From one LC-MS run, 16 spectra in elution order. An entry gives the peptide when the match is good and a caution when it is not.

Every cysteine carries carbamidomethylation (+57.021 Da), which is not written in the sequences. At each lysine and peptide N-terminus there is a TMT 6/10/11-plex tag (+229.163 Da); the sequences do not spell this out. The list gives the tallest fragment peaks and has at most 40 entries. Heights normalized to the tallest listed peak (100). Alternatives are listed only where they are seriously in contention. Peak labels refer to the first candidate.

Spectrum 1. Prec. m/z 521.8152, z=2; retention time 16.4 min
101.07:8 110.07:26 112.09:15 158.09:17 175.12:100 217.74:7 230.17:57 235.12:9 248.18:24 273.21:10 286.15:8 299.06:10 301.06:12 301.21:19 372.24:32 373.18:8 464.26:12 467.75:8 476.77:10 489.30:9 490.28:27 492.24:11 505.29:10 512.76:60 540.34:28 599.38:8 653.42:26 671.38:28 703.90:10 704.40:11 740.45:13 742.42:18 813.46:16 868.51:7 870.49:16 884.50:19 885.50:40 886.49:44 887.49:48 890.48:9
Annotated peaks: immonium Q = 101.07; immonium R-NH3 = 112.09; y1-NH3+ = 158.09; y1+ = 175.12; whole tag = 230.17; a1+ = 273.21; y2-NH3+ = 286.15; b1+ = 301.21; b2+ = 372.24; y3-NH3+ = 373.18; b4+ = 540.34; b5+ = 653.42; y6+ = 671.38; b6+ = 740.45; y7+ = 742.42; b7+ = 868.51
ID: AAPALSQR
How sure: very strong, 99%
Precursor mass error: +2.4 ppm
Explained intensity: 46%
Source protein: Receptor-type tyrosine-protein phosphatase N2 (Ptprn2, Q63475)
Taxon: Rattus norvegicus
Precursor neutral mass: 1041.616 Da

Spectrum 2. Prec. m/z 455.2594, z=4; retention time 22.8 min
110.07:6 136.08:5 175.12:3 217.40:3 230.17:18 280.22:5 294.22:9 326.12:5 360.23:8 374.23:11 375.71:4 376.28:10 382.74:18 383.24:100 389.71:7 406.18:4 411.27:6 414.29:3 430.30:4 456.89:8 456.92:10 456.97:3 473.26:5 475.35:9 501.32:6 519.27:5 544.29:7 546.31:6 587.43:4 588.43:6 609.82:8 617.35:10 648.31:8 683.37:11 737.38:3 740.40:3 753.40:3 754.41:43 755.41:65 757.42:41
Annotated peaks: immonium H = 110.07; immonium Y = 136.08; whole tag = 230.17; y1+ = 376.28; b2+ = 414.29; b3+ = 501.32; y7++ = 609.82
ID: LASVCERPHYK
How sure: weak, 45%
Precursor neutral mass: 1817.008 Da

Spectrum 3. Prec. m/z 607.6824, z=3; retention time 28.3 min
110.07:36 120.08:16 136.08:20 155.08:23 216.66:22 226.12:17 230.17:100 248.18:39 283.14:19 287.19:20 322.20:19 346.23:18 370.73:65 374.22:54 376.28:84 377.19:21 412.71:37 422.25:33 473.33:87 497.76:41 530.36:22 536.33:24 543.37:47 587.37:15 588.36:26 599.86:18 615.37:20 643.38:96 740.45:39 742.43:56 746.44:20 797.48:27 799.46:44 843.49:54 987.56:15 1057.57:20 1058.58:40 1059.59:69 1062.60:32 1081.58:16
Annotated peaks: whole tag = 230.17; int(GPQ) = 283.14; b1+ = 287.19; y4++ = 322.20; y5++ = 370.73; y1+ = 376.28; y2+ = 473.33; y3+ = 530.36; y5+ = 740.45; b6+ = 742.43; y6+ = 797.48; b7+ = 799.46; y9-NH3+ = 1062.60; b10+ = 1081.58
ID: GEGGIVGPQGPP[+15.9949]GPK
How sure: moderate, 75%
Precursor neutral mass: 1820.025 Da

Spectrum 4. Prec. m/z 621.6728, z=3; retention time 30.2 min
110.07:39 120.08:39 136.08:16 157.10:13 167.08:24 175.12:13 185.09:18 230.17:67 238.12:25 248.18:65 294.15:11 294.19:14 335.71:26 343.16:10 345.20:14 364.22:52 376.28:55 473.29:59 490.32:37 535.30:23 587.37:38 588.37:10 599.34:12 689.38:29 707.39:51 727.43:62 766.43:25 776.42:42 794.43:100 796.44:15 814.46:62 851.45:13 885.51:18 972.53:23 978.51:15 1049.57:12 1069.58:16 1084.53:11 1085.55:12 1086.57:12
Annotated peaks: immonium F = 120.08; int(SP-CO) = 157.10; int(SP-H2O) = 167.08; int(SP) = 185.09; whole tag = 230.17; int(GT[-18.0106]P) = 238.12; y3++ = 294.19; y4++ = 335.71; int(SPSA) = 343.16; y5++ = 364.22; y1+ = 376.28; b3+ = 473.29; y2+ = 490.32; y9++ = 535.30; y3+ = 587.37; b5-H2O+ = 689.38; b5+ = 707.39; y5+ = 727.43; a6+ = 766.43; b6-H2O+ = 776.42; b6+ = 794.43; y6-H2O+ = 796.44; y6+ = 814.46; y7+ = 885.51; y8+ = 972.53; b8+ = 978.51; y9+ = 1069.58
ID: GSVFSSPSASGT[-18.0106]PNK
How sure: strong, 90%
Precursor mass error: +1.4 ppm
Explained intensity: 80%
Source protein: Non-muscle caldesmon (Cald1, Q62736)
Taxon: Rattus norvegicus
Precursor neutral mass: 1861.997 Da

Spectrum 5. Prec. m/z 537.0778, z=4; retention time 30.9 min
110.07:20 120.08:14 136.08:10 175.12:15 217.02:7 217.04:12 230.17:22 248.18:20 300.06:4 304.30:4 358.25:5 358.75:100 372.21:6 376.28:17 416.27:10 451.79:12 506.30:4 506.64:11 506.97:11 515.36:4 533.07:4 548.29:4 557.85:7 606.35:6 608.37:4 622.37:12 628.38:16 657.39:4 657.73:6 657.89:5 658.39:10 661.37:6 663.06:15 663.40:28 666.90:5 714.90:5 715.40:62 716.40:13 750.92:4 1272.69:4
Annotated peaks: y1+ = 175.12; whole tag = 230.17; y4++ = 358.75; y5++ = 416.27; y6++ = 451.79; y9+++ = 506.64; y9+++ 13C = 506.97; y2-NH3+ = 515.36; b6++ = 557.85; b7++ = 622.37; b4+ = 628.38; b12+++ = 657.73; b8++ = 657.89; b9++ = 715.40; b10++ = 750.92
ID: GILDKEEAN[+0.9840]AIKR
How sure: very strong, 99%
Precursor mass error: +2.2 ppm
Explained intensity: 56%
Source protein: Secretogranin-3 (Scg3, P47868)
Taxon: Rattus norvegicus
Precursor neutral mass: 2144.282 Da

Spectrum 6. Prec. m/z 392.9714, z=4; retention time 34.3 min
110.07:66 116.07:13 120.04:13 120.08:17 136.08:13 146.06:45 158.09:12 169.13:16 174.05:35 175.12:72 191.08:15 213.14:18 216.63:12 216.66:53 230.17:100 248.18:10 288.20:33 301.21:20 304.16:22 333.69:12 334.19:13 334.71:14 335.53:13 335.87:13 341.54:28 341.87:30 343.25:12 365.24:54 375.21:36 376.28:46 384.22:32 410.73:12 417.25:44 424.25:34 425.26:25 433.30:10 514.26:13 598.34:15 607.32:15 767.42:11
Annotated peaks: immonium H = 110.07; y1-NH3+ = 158.09; y1+ = 175.12; whole tag = 230.17; y2+ = 304.16; b4++ = 333.69; b4++ 13C = 334.19; b5-H2O++ = 375.21; b5++ = 384.22; y3+ = 417.25; b2+ = 424.25; b5+ = 767.42
ID: GHLETPVWIER picked at isotope +3
How sure: strong, 90%
Explained intensity: 43%
Precursor neutral mass: 1567.856 Da (M+3 peak)

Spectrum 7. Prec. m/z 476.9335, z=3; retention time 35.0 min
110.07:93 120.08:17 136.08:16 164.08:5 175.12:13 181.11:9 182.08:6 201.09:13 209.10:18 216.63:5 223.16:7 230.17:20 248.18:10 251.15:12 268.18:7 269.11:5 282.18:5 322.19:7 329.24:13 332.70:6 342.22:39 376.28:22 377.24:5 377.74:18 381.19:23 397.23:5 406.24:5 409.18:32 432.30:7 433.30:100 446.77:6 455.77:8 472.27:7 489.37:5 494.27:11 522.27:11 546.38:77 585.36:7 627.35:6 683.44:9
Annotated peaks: immonium H = 110.07; immonium F = 120.08; immonium Y = 136.08; y1+ = 182.08; whole tag = 230.17; y2+ = 269.11; b3++ = 282.18; b1+ = 329.24; b4++ = 332.70; b5-H2O++ = 397.23; b5++ = 406.24; b6-H2O++ = 446.77; b6++ = 455.77
ID: VPHTFVIHSY
How sure: moderate, 80%
Precursor neutral mass: 1427.779 Da

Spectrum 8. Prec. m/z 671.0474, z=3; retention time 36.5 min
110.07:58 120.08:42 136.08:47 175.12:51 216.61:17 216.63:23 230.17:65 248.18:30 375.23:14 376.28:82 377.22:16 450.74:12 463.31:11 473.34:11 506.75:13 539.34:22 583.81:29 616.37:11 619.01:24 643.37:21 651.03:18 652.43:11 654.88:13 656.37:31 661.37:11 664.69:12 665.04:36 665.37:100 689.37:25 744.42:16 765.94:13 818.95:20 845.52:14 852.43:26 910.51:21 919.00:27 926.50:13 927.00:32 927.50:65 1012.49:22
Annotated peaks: nothing assigned
ID: none found
Precursor neutral mass: 2010.120 Da

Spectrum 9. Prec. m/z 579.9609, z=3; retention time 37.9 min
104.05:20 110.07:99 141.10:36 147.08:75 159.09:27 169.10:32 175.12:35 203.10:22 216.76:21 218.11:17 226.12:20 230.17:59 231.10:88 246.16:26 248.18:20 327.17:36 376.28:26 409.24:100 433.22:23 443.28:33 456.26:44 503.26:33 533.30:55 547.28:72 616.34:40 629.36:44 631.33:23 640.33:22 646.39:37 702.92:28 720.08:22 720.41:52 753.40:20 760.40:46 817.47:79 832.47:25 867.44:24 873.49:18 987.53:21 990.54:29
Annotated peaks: immonium H = 110.07; y1+ = 147.08; y2+ = 218.11; whole tag = 230.17; b5++ = 433.22; b7++ = 547.28; b9-H2O++ = 631.33; b9++ = 640.33
ID: TYFSHIDVSPGSAQ
How sure: weak, 50%
Precursor neutral mass: 1736.861 Da

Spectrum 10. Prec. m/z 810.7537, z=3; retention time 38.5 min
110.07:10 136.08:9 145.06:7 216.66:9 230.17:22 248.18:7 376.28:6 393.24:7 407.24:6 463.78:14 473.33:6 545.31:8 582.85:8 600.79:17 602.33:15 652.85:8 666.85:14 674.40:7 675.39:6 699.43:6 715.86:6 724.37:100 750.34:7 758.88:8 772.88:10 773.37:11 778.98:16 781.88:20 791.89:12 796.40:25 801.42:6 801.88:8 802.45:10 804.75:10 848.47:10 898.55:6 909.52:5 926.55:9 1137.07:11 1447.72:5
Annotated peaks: whole tag = 230.17; y1+ = 376.28; y11++ = 600.79; y5+ = 674.40; y14++ = 750.34; prec-H2O+++ = 804.75; y7+ = 848.47
ID: TVTSLSLPSDGTGDSSPGSGK, carrying a sodium ion in place of a proton (+21.982 Da) at an undetermined site
How sure: weak, 40%
Precursor neutral mass: 2429.239 Da

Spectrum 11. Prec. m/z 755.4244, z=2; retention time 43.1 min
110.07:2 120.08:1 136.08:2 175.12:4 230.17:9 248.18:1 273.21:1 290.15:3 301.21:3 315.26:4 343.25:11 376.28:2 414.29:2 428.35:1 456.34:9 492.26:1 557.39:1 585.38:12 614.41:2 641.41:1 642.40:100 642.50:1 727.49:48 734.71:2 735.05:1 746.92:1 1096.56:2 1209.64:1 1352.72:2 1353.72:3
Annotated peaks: immonium F = 120.08; y1+ = 175.12; whole tag = 230.17; a1+ = 273.21; b1+ = 301.21; b2+ = 414.29; prec-NH3++ = 746.92; y10+ = 1096.56; y11+ = 1209.64
ID: AIGFSQGGQFLR
How sure: moderate, 70%
Precursor neutral mass: 1508.834 Da

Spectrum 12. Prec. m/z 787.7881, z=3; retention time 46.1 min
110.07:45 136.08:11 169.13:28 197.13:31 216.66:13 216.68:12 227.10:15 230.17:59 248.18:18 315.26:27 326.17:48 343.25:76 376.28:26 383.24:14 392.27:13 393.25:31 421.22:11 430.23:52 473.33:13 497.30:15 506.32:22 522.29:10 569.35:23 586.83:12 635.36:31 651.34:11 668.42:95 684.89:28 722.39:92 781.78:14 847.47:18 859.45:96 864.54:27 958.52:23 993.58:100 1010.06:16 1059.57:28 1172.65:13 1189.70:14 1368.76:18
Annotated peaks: nothing assigned
ID: no confident match
Precursor neutral mass: 2360.342 Da

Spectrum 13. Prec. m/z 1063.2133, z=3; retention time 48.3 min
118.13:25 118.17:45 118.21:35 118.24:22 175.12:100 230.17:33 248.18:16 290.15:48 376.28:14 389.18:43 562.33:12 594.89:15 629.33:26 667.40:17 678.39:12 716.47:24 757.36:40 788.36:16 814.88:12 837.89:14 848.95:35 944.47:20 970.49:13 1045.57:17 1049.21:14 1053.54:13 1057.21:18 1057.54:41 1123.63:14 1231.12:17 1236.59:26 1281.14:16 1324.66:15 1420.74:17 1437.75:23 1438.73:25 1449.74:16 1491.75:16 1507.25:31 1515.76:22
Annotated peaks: y1+ = 175.12; whole tag = 230.17; y2+ = 290.15; b5++ = 562.33; y5+ = 629.33; b7++ = 667.40; b2+ = 716.47; y13++ = 814.88; b10++ = 848.95; y8+ = 970.49; prec-H2O+++ = 1057.21; prec-NH3+++ = 1057.54; y20++ = 1236.59; b20++ = 1449.74; y12+ = 1491.75; b21++ = 1507.25
ID: EKPYFPIPEDCTFIQNVPLEDR and a sodium ion in place of a proton (+21.982 Da), position not fixed by the fragments
How sure: weak, 40%
Precursor neutral mass: 3186.618 Da

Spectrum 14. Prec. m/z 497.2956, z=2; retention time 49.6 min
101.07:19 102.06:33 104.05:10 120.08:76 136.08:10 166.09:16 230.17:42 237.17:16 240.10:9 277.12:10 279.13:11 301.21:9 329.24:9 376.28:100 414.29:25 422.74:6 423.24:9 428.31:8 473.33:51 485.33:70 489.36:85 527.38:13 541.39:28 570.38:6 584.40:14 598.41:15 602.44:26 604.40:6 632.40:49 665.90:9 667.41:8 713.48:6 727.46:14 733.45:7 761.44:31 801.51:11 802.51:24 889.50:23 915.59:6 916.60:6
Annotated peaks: immonium E = 102.06; immonium F = 120.08; y1+ = 166.09; whole tag = 230.17; b2+ = 414.29; b3+ = 527.38; b4+ = 598.41; b5+ = 727.46
ID: LALAETF
How sure: moderate, 70%
Precursor neutral mass: 992.577 Da

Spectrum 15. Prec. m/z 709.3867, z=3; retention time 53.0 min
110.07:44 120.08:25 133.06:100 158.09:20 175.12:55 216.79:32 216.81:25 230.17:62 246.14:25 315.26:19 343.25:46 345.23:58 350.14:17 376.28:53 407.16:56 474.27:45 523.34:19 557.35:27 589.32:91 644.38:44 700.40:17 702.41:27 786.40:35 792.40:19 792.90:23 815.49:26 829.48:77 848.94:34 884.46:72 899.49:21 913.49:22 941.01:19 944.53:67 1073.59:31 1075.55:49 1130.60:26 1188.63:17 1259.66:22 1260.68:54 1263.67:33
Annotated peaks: immonium H = 110.07; immonium F = 120.08; y1+ = 133.06; whole tag = 230.17; y2+ = 246.14; b3+ = 557.35; b4+ = 644.38; b13++ = 792.40; b13++ 13C = 792.90; b14++ = 848.94; b15++ = 884.46; b7+ = 913.49; b16++ = 941.01
ID: DLVSPGDFDAVTHLALIN
How sure: strong, 85%
Precursor mass error: +5.8 ppm
Explained intensity: 33%
Source protein: Neuroserpin (Serpini1, Q9JLD2)
Taxon: Rattus norvegicus
Precursor neutral mass: 2125.138 Da

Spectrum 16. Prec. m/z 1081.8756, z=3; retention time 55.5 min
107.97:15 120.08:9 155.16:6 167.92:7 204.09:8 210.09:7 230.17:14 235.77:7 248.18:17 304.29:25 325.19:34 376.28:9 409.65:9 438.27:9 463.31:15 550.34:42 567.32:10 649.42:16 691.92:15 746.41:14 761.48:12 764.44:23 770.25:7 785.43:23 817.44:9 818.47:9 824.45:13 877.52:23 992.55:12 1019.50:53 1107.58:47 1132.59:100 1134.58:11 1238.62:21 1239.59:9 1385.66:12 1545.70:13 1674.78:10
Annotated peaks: immonium F = 120.08; whole tag = 230.17; int(PLN) = 325.19; y1+ = 376.28; int(LPLN) = 438.27; y2+ = 463.31; y3+ = 550.34; int(PLNIE) = 567.32; y4+ = 649.42; b5+ = 746.41; y5+ = 764.44; b6+ = 817.44; y6+ = 877.52; y7+ = 992.55; b8+ = 1019.50; y8+ = 1107.58; b9+ = 1132.59; y9+ = 1238.62; y10+ = 1385.66; y11+ = 1545.70; y12+ = 1674.78
ID: LMSANASDLPLNIECFMN[+0.9840]DLDVSSK
How sure: very strong, 99%
Precursor mass error: +4.2 ppm
Explained intensity: 71%
Source protein: Heat shock 70 kDa protein 4L (Hspa4l, F7F2F3)
Taxon: Rattus norvegicus
Precursor neutral mass: 3242.605 Da

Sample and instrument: Sample origin: Rattus norvegicus. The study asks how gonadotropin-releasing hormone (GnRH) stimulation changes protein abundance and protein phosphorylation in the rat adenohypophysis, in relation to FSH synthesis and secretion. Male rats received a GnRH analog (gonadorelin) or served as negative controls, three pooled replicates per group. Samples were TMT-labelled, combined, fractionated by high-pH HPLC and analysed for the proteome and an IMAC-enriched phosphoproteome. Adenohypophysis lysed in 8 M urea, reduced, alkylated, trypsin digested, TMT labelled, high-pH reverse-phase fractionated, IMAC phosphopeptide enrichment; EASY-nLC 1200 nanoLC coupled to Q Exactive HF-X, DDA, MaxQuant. Recorded for this sample: material: adenohypophysis; multiplexed conditions: negative control and GnRH (gonadorelin) treated. Digestion of the proteins employed trypsin. Frag. method: HCD.